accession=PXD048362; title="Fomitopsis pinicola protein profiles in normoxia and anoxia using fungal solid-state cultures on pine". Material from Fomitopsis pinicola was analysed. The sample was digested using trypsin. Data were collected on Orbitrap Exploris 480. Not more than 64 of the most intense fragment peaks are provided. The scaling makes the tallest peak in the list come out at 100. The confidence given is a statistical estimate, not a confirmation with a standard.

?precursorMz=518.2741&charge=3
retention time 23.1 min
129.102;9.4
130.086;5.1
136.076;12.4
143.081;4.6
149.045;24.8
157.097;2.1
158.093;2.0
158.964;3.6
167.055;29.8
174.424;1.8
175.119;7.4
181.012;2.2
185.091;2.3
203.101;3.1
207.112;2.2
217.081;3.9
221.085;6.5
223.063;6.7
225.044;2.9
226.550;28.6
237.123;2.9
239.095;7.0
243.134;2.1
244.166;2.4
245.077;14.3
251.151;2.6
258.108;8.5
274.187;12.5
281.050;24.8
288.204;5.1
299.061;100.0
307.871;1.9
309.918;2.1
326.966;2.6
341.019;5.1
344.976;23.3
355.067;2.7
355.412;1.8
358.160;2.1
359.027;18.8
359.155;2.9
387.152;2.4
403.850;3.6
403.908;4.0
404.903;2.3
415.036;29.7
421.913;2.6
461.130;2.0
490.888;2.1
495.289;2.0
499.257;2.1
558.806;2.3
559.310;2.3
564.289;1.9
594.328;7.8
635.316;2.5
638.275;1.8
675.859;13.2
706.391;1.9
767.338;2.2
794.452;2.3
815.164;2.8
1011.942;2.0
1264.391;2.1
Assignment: TTYAQSSQIREIR
Confidence in the match: fairly high
Formula: C65H109N21O23
Calculated mass: 1551.8005 Da
Precursor error: -0.0 ppm
Cleavages seen: 5 of 12
Marked peaks:
m/z 136.076: Imm-Y
m/z 158.093: y1-NH3
m/z 175.119: y1
m/z 185.091: b2-H2O
m/z 203.101: b2
m/z 288.204: y2
m/z 558.806: y9²⁺
m/z 559.310: y9²⁺ isotope
m/z 594.328: y10²⁺
m/z 675.859: y11²⁺